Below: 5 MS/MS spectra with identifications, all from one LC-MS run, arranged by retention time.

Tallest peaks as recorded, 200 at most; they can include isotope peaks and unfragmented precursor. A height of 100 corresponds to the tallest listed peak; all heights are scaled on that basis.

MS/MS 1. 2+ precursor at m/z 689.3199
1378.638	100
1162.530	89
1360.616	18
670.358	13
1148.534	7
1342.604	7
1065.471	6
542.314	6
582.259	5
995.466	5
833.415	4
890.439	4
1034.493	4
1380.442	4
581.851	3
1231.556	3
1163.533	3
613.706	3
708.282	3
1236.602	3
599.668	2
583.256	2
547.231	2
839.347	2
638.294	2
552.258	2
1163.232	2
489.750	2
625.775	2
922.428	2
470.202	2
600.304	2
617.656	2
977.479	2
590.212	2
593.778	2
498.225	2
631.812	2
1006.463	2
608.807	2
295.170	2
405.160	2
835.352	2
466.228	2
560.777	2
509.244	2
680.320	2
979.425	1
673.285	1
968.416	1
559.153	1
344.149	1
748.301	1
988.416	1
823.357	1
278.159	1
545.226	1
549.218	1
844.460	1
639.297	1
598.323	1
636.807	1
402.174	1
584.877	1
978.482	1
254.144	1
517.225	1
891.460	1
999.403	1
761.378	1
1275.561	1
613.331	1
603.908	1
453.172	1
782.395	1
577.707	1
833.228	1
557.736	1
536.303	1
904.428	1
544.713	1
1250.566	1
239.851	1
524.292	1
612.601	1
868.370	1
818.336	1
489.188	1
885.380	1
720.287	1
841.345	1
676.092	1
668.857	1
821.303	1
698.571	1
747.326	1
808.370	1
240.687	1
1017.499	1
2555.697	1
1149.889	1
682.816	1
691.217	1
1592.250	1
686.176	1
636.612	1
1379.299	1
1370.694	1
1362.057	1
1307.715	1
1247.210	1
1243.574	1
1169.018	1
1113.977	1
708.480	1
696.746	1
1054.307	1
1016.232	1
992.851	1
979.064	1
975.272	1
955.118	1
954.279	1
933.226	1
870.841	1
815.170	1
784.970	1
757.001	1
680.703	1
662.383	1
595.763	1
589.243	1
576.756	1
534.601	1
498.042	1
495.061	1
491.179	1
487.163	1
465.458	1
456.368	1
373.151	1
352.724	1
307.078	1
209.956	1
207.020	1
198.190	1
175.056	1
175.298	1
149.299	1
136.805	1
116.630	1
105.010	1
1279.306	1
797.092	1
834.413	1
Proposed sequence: TQNGSGYGAPAQAR [fairly high, 90%]
PTMs: none
Assignments: 613.33 (y6), 670.36 (y7), 833.42 (y8), 890.44 (y9), 977.48 (y10), 1034.49 (y11), 1148.53 (y12), 344.15 (b3), 545.23 (b6), 708.28 (b7), 509.24 (y11-17^2+), 470.20 (b5-18), 818.34 (b9-18), 680.32 (parent-18^2+), 834.41 (y8 isotope), 978.48 (y10 isotope)

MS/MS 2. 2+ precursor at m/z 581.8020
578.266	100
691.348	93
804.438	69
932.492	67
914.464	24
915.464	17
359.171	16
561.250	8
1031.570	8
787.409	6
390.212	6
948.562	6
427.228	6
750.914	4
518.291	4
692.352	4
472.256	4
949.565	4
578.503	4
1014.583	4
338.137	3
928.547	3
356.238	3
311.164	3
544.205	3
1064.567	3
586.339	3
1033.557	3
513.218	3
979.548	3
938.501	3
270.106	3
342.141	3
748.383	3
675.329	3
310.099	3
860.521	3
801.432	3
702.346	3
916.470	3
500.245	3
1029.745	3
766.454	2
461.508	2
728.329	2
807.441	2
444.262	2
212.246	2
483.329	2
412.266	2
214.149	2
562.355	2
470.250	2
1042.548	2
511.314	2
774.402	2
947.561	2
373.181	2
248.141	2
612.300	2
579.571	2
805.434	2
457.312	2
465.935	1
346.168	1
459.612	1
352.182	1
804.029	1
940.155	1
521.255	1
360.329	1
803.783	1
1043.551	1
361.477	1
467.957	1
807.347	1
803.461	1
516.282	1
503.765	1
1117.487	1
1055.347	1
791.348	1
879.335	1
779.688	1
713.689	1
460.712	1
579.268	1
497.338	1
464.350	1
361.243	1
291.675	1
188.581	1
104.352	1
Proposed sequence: MVQILGMSQR [high, 99%]
PTMs: none
Assignments: 390.21 (y3), 521.26 (y4), 578.27 (y5), 691.35 (y6), 804.44 (y7), 932.49 (y8), 1031.57 (y9), 516.28 (y9^2+), 359.17 (b3), 472.26 (b4), 373.18 (y3-17), 561.25 (y5-17), 787.41 (y7-17), 914.46 (y8-18), 342.14 (b3-17), 444.26 (a4), 579.27 (y5 isotope), 692.35 (y6 isotope), 805.43 (y7 isotope), 915.46 (y8-18 isotope), 916.47 (y8-18 2nd isotope)

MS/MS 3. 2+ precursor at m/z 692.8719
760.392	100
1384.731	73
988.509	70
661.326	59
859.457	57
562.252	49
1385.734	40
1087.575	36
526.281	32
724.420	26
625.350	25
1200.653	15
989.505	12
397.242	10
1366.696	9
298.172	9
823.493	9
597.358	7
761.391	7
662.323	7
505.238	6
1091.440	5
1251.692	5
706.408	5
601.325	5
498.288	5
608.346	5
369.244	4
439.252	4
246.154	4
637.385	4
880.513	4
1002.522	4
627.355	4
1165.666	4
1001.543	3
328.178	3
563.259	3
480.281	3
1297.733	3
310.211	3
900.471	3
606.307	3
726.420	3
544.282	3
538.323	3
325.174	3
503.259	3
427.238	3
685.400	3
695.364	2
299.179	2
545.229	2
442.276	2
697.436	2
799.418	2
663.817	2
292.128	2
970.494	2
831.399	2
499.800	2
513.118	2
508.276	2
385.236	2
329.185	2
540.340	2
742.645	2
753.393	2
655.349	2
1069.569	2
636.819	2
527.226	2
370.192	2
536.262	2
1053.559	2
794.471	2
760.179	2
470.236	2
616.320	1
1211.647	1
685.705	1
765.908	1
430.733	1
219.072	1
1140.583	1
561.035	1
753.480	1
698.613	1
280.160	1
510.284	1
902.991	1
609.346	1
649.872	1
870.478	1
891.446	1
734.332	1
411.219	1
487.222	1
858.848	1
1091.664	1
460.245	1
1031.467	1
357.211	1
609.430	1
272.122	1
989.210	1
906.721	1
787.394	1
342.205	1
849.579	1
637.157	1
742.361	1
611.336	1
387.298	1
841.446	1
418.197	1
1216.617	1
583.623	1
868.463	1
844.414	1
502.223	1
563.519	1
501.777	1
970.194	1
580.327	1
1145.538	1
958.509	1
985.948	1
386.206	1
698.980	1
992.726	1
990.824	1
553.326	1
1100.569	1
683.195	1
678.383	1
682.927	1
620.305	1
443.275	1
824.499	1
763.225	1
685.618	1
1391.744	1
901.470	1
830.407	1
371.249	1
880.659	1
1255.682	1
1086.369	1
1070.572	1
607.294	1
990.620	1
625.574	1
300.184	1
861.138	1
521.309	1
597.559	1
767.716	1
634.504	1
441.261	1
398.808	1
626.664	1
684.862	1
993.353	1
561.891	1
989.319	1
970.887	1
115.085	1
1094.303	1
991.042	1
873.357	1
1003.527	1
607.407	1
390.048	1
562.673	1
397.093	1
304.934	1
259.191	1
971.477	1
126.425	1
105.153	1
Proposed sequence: SPIVEVVVGSGDAR [high, 99%]
PTMs: none
Assignments: 246.15 (y2), 418.20 (y4), 505.24 (y5), 562.25 (y6), 661.33 (y7), 760.39 (y8), 859.46 (y9), 988.51 (y10), 1087.58 (y11), 544.28 (y11^2+), 1200.65 (y12), 1297.73 (y13), 298.17 (b3), 397.24 (b4), 526.28 (b5), 625.35 (b6), 724.42 (b7), 823.49 (b8), 880.51 (b9), 487.22 (y5-18), 545.23 (y6-17), 841.45 (y9-18), 970.49 (y10-18), 971.48 (y10-17), 1069.57 (y11-18), 280.16 (b3-18), 508.28 (b5-18), 706.41 (b7-18), 498.29 (a5), 597.36 (a6), 1384.73 (parent), 310.21 (int(PIV)), 439.25 (int(PIVE)), 538.32 (int(PIVEV)), 637.39 (int(PIVEVV)), 563.26 (y6 isotope), 761.39 (y8 isotope), 824.50 (b8 isotope), 989.51 (y10 isotope), 1070.57 (y11-18 isotope), 1385.73 (parent isotope)

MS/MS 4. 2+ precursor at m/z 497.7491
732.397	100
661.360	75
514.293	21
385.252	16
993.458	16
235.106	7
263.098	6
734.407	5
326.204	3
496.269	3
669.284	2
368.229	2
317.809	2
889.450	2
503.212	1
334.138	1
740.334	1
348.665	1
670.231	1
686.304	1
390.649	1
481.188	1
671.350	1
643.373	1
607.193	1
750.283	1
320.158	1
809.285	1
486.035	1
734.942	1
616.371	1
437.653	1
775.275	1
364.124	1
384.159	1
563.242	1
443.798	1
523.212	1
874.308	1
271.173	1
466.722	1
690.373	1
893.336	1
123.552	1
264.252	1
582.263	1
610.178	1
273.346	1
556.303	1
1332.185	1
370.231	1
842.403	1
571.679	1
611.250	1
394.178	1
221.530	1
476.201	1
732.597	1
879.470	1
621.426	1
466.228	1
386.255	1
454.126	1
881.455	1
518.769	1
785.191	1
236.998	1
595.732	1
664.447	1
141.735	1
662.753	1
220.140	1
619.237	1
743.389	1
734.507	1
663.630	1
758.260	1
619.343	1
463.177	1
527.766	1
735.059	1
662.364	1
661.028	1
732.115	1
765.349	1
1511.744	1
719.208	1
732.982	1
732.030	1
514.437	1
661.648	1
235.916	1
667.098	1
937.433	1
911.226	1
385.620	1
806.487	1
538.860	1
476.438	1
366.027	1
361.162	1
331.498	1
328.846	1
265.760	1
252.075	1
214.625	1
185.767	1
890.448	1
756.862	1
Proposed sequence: DFAFEPLR [high, 99%]
PTMs: none
Assignments: 385.25 (y3), 514.29 (y4), 661.36 (y5), 732.40 (y6), 879.47 (y7), 263.10 (b2), 334.14 (b3), 271.17 (y2-17), 368.23 (y3-17), 235.11 (a2), 386.26 (y3 isotope), 662.36 (y5 isotope)

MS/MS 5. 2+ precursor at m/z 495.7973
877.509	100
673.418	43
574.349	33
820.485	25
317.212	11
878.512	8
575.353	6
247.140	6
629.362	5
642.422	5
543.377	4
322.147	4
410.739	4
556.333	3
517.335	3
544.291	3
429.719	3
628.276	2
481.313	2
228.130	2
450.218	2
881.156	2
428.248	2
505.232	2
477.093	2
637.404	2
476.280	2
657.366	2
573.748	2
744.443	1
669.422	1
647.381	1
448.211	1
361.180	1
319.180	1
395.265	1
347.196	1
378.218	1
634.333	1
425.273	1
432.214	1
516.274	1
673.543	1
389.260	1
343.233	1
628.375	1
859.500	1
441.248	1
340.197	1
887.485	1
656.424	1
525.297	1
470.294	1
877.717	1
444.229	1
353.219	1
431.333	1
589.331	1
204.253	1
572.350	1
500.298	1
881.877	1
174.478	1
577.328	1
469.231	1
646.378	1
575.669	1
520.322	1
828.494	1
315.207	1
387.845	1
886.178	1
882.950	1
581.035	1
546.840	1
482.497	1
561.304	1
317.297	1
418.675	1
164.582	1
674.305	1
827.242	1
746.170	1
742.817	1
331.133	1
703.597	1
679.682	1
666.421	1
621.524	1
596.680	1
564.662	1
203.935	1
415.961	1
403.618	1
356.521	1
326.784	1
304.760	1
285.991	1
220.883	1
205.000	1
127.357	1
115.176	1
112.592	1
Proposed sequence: IGFVGSLLGK [high, 99%]
PTMs: none
Assignments: 317.21 (y3), 517.34 (y5), 574.35 (y6), 673.42 (y7), 820.49 (y8), 410.74 (y8^2+), 877.51 (y9), 561.30 (b6), 500.30 (y5-17), 556.33 (y6-18), 859.50 (y9-18), 247.14 (int(FV)), 575.35 (y6 isotope), 878.51 (y9 isotope)

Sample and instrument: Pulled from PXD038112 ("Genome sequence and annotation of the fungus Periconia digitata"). Organism: Periconia digitata. Experimental condition: strain: Y3 (CNCM I-4278); material: mycelium. Protein digestion was performed with trypsin. The measurements were made on timsTOF Pro.